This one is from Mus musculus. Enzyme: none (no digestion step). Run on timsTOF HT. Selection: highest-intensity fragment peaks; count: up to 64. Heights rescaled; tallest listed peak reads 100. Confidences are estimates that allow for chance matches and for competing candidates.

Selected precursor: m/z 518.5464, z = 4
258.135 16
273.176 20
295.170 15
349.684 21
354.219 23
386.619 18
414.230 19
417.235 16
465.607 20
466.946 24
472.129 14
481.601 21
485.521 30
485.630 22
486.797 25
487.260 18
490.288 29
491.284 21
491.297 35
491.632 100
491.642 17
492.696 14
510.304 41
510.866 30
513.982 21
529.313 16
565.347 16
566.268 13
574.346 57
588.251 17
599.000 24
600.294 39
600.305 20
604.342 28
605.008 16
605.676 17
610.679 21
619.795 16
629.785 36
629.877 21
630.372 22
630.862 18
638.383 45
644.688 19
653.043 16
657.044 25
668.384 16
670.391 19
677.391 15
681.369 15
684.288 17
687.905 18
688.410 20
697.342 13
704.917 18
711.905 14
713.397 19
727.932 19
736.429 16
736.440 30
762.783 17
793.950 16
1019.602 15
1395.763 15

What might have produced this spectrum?
NKELDPVQKLFVDKIRE
Chance of being right: 99%

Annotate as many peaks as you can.
m/z 273.176: y(4)++
m/z 1019.602: y(8)
m/z 510.304: y(8)++
m/z 574.346: y(9)++
m/z 638.383: y(10)++
m/z 687.905: y(11)++
m/z 736.440: y(12)++
m/z 491.297: y(12)+++
m/z 793.950: y(13)++
m/z 653.043: y(16)+++
m/z 600.294: b(5)
m/z 697.342: b(6)
m/z 565.347: y(9)-H2O++
m/z 727.932: y(12)-NH3++
m/z 688.410: y(11)++ M+1

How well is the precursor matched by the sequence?
The calculated m/z equals 518.5441; accordingly, the error equals +4.4 ppm.